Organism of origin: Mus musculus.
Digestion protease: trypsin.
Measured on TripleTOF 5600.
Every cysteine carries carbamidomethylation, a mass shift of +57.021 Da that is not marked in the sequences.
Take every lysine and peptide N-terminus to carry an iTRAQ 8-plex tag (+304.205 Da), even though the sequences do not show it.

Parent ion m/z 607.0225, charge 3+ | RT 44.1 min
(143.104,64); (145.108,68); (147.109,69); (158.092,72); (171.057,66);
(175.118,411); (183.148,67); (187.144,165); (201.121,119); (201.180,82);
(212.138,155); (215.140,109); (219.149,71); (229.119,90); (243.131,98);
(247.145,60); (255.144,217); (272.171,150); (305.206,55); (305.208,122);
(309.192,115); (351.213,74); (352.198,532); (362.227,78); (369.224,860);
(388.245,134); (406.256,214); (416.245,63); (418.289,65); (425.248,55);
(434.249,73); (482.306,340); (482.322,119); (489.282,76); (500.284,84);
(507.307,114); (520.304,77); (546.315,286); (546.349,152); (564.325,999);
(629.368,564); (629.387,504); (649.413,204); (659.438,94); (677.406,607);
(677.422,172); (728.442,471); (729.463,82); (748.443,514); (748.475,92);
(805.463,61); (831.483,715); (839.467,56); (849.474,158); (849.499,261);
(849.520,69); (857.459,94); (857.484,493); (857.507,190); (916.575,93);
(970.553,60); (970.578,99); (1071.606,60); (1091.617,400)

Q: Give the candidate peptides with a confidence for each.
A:
1. TTGIATIEVFLPPR, very strong, 99%

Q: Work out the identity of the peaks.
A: 158.09 y1-NH3, 175.12 y1, 187.14 TI-CO internal, 201.12 EV-CO internal, 215.14 TI internal, 219.15 VF-CO internal, 229.12 EV internal, 243.13 IE internal, 247.15 VF internal, 255.14 y2-NH3, 272.17 y2, 305.21 intact tag, 351.21 y3-H2O, 352.20 y3-NH3, 369.22 y3, 406.26 b1, 482.31 y4, 507.31 b2, 546.32 b3-H2O, 564.33 b3, 629.37 y5, 649.41 a4, 677.41 b4, 728.44 y6, 748.44 b5, 831.48 b6-H2O, 839.47 y7-H2O, 849.50 b6, 857.48 y7, 970.58 y8, 1071.61 y9, 1091.62 b8

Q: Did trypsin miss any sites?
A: Zero.

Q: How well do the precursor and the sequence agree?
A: The deviation from the calculated m/z of 607.0259 is -5.6 ppm.

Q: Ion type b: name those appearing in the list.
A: b1, b2, b3, b4, b5, b6 and b8.

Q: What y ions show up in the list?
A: y1, y2, y3, y4, y5, y6, y7, y8 and y9.